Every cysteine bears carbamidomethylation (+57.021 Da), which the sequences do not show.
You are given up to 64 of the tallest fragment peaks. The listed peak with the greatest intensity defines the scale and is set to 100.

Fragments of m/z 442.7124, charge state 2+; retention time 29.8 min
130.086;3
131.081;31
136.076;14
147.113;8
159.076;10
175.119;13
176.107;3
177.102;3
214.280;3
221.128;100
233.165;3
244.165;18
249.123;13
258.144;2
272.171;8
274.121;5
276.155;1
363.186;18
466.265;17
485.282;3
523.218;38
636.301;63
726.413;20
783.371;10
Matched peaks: y1 +K 147.113, y2 +E 276.155, y3 +S 363.186, y4 +C 523.218, y5 +I 636.301, y6 +F 783.371, b2 +TF 249.123, y1-NH3 130.086, y2-H2O 258.144, a2 221.128, internal IC 274.121
Sequence: TFICSEK (confident)
Mods: only the fixed ones
Formula: C38H61N9O13S
Share of listed intensity explained: 64%
Backbone bonds with an ion: 6 of 6
Order taken from the database: none

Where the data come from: The sample: organism: Homo sapiens (ancient); material: dental calculus; extract: demineralized, SP3 protein extraction. enzyme=trypsin. MS/MS acquired on Q Exactive.